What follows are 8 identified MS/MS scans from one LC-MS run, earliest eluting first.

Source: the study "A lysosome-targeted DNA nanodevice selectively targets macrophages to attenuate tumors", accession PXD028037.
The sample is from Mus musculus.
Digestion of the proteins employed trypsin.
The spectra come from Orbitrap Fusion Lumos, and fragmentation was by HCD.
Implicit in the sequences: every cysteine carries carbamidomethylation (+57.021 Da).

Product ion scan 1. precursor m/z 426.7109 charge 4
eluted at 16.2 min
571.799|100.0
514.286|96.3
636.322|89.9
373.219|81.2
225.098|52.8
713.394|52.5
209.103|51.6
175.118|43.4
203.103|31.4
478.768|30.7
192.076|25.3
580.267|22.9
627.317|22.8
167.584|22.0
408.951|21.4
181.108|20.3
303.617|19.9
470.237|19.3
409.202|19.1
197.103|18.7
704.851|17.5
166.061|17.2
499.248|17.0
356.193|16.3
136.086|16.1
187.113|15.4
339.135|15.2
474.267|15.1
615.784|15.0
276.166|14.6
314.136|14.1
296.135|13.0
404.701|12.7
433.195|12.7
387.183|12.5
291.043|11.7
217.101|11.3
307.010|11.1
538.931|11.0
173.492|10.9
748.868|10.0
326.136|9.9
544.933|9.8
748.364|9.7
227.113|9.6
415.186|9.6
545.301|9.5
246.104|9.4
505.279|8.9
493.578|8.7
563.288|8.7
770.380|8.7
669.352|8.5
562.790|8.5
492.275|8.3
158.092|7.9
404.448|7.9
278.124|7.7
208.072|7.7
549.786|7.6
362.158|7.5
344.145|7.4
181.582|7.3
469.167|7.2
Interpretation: AHSHEDASRPAATPTR
Probability: 0.99
Competing matches: none found
What each peak is: 158.092 is y1-NH3, 175.118 is y1, 181.108 is a2, 187.113 is y3 2+, 197.103 is int. HS-CO, 209.103 is b2, 217.101 is b4 2+, 225.098 is int. HS, 276.166 is y2, 278.124 is b3-H2O, 296.135 is b3, 339.135 is b6 2+, 344.145 is int. HSH-H2O, 356.193 is y3-NH3, 362.158 is int. HSH, 373.219 is y3, 387.183 is b11 3+, 408.951 is y15 4+, 409.202 is y15 4+ iso1, 415.186 is b4-H2O, 433.195 is b4, 469.167 is int. SHED, 470.237 is y13 3+, 474.267 is y4, 478.768 is y9 2+, 499.248 is y14 3+, 505.279 is y10-H2O 2+, 514.286 is y10 2+, 544.933 is y15 3+, 545.301 is y5, 562.790 is y11-H2O 2+, 563.288 is y11-NH3 2+, 571.799 is y11 2+, 580.267 is b11 2+, 615.784 is b12 2+, 627.317 is y12-H2O 2+, 636.322 is y12 2+, 704.851 is y13 2+, 713.394 is y7, 748.364 is y14 2+, 748.868 is y14 2+ iso1

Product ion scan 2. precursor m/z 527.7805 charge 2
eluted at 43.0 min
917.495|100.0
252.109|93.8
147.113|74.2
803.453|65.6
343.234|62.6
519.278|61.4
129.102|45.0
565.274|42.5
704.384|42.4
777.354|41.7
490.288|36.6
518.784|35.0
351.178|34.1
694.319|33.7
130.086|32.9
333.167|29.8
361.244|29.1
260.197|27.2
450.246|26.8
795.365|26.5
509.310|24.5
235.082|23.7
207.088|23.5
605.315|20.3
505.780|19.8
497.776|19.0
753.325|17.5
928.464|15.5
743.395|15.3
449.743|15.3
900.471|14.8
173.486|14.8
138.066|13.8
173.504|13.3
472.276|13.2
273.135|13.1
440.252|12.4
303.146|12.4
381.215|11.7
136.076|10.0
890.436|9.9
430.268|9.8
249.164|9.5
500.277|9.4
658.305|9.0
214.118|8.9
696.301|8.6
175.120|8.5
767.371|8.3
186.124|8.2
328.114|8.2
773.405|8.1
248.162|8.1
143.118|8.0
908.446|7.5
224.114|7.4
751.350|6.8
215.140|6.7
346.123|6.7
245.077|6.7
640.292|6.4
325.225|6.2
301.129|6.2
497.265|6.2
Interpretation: HNVVDETLK
Probability: 0.99
Competing matches: none found
What each peak is: 129.102 is y1-H2O, 130.086 is y1-NH3, 147.113 is y1, 186.124 is int. NV-CO, 214.118 is int. NV, 215.140 is int. TL, 224.114 is a2, 235.082 is b2-NH3, 245.077 is int. DE, 252.109 is b2, 260.197 is y2, 328.114 is int. DET-H2O, 333.167 is b3-H2O, 343.234 is y3-H2O, 346.123 is int. DET, 351.178 is b3, 361.244 is y3, 450.246 is b4, 472.276 is y4-H2O, 490.288 is y4, 565.274 is b5, 605.315 is y5, 694.319 is b6, 704.384 is y6, 767.371 is a7, 777.354 is b7-H2O, 795.365 is b7, 803.453 is y7, 890.436 is b8-H2O, 900.471 is y8-NH3, 908.446 is b8, 917.495 is y8

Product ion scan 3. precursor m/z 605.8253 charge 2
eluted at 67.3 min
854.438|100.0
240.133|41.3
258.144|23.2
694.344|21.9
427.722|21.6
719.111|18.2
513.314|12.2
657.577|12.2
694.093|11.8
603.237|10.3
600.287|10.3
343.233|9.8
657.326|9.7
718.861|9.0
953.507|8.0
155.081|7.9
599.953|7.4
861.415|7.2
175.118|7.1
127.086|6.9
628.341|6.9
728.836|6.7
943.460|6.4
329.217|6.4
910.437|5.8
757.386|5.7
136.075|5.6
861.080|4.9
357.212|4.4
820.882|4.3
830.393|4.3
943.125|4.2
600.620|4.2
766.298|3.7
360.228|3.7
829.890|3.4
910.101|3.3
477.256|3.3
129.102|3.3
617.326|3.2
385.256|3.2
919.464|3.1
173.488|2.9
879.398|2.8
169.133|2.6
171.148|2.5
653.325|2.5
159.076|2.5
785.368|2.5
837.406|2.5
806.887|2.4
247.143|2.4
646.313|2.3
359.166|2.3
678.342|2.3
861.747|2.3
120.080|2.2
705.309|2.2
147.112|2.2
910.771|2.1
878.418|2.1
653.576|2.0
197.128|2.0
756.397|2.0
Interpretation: ASVVPEDQPLR
Probability: 0.99
Competing matches: none found
What each peak is: 159.076 is b2, 169.133 is int. VP-CO, 175.118 is y1, 197.128 is int. VP, 240.133 is b3-H2O, 258.144 is b3, 329.217 is a4, 357.212 is b4, 385.256 is y3, 427.722 is y7 2+, 477.256 is y8 2+, 513.314 is y4, 628.341 is y5, 757.386 is y6, 837.406 is y7-NH3, 854.438 is y7, 953.507 is y8
Looks chimeric with: RSDEDYLYREELAR [z=3] - 359.166 is b3, 603.237 is b5, 617.326 is y5, 766.298 is b6

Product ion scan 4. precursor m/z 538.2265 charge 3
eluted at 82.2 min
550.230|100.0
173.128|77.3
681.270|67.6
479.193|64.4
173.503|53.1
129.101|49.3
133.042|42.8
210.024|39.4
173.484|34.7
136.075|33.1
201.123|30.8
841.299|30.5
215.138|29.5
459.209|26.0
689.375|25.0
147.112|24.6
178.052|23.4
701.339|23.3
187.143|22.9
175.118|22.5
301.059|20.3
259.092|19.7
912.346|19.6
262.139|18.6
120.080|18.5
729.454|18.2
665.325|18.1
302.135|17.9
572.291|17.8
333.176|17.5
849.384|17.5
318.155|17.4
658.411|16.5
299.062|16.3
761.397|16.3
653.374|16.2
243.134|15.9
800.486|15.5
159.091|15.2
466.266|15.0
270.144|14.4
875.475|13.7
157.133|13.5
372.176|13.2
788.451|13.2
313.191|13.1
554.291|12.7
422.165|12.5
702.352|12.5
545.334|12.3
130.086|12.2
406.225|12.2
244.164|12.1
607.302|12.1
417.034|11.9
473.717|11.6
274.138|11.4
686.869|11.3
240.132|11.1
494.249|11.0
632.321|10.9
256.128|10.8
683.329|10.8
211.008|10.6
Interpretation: TVEEIEACMAGCDK
Probability: 0.99
Competing matches: none found
What each peak is: 129.101 is y1-H2O, 130.086 is y1-NH3, 133.042 is immonium C(cam), 147.112 is y1, 173.128 is a2, 201.123 is b2, 262.139 is y2, 372.176 is int. EEI, 422.165 is y3, 459.209 is b4, 479.193 is y4, 550.230 is y5, 554.291 is b5-H2O, 572.291 is b5, 681.270 is y6, 683.329 is b6-H2O, 701.339 is b6, 841.299 is y7, 912.346 is y8

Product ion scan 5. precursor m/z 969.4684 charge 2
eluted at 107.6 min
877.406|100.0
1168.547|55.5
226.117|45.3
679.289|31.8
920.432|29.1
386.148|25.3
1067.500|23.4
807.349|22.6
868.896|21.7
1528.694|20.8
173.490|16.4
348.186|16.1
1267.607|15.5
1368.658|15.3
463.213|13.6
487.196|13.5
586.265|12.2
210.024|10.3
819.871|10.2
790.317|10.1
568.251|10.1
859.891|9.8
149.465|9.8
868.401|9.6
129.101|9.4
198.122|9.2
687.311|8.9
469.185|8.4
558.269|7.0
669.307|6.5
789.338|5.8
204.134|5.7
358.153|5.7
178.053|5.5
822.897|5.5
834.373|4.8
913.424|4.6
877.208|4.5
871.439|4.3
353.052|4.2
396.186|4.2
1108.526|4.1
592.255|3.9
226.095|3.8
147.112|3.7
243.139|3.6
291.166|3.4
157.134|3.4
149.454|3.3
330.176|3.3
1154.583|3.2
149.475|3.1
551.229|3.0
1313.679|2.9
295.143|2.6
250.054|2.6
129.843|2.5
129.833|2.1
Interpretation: LAPQCTVTFLQSEDGSGK
Probability: 0.99
Competing matches: none found
What each peak is: 129.101 is y1-H2O, 147.112 is y1, 157.134 is a2, 198.122 is int. PQ-CO, 204.134 is y2, 226.117 is int. PQ, 291.166 is y3, 330.176 is y4-H2O, 348.186 is y4, 386.148 is int. PQC, 463.213 is y5, 487.196 is int. PQCT, 586.265 is int. PQCTV, 592.255 is y6, 679.289 is y7, 687.311 is int. PQCTVT, 789.338 is y8-H2O, 790.317 is y8-NH3, 807.349 is y8, 819.871 is y15-H2O 2+, 868.401 is y16-H2O 2+, 868.896 is y16-NH3 2+, 871.439 is b8, 877.406 is y16 2+, 920.432 is y9, 1067.500 is y10, 1168.547 is y11, 1267.607 is y12, 1368.658 is y13, 1528.694 is y14

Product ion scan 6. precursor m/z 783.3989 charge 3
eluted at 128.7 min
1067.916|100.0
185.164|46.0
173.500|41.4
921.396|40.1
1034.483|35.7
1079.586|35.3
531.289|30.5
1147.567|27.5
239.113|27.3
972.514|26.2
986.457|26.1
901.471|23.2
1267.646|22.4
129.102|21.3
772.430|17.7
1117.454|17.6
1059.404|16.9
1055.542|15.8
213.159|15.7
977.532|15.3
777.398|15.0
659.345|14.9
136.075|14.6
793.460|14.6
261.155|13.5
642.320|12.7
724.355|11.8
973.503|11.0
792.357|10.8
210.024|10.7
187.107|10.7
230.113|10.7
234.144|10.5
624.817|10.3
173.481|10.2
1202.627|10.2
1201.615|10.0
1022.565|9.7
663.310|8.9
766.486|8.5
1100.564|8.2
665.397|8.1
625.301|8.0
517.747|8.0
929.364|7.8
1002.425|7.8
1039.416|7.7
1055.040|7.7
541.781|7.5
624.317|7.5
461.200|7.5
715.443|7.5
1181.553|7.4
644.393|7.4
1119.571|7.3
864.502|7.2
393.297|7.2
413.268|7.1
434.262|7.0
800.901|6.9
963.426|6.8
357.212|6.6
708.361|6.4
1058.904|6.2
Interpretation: ERDVYEELLTQAEIQGNVNK
Probability: 0.99
Competing matches: none found
What each peak is: 129.102 is y1-H2O, 136.075 is immonium Y, 261.155 is y2, 461.200 is b7 2+, 517.747 is b8 2+, 531.289 is y5, 541.781 is y10-H2O 2+, 624.817 is b10 2+, 642.320 is y6-NH3, 659.345 is y6, 663.310 is b5, 724.355 is b12 2+, 772.430 is y7, 777.398 is precursor-H2O 3+, 792.357 is b6, 901.471 is y8, 921.396 is b7, 972.514 is y9, 986.457 is b17-NH3 2+, 1034.483 is b8, 1100.564 is y10, 1119.571 is a9, 1147.567 is b9, 1201.615 is y11, 1202.627 is y11 iso1
Looks chimeric with: SVIGMGTGAGAYILTR [z=2] - 187.107 is b2, 357.212 is b4, 665.397 is y5, 793.460 is y7, 1022.565 is y10, 1079.586 is y11, 1267.646 is y13

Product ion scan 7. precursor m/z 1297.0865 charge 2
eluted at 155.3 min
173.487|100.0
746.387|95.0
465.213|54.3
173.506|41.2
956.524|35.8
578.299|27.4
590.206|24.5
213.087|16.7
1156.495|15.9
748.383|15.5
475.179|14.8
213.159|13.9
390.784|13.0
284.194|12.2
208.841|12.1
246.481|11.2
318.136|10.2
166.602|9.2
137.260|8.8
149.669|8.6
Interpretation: VLAPDFDDEFDDEEPLPAIGTCK
Probability: 0.90
Competing matches: none found
What each peak is: 213.087 is int. PD, 213.159 is b2, 284.194 is b3, 465.213 is y4, 475.179 is int. PDFD, 578.299 is y5, 590.206 is int. PDFDD, 746.387 is y7, 956.524 is y9

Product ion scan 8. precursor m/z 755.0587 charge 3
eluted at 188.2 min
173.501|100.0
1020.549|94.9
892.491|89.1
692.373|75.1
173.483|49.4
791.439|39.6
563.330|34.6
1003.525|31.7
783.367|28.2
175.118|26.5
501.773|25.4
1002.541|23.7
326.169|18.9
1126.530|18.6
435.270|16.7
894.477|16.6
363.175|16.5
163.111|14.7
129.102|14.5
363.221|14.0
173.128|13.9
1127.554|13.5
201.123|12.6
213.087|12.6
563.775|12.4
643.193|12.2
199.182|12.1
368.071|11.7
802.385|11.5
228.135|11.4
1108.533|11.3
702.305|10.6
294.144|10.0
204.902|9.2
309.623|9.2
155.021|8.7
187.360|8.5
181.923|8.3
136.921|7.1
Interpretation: EWKEEVLETVQTVEQFLR
Probability: 0.90
Competing matches: none found
What each peak is: 173.128 is int. TV-CO, 175.118 is y1, 201.123 is int. TV, 228.135 is int. VQ, 435.270 is y3, 501.773 is y8-H2O 2+, 563.330 is y4, 563.775 is b9-H2O 2+, 692.373 is y5, 702.305 is b5, 783.367 is b6-H2O, 791.439 is y6, 892.491 is y7, 1002.541 is y8-H2O, 1003.525 is y8-NH3, 1020.549 is y8, 1126.530 is b9-H2O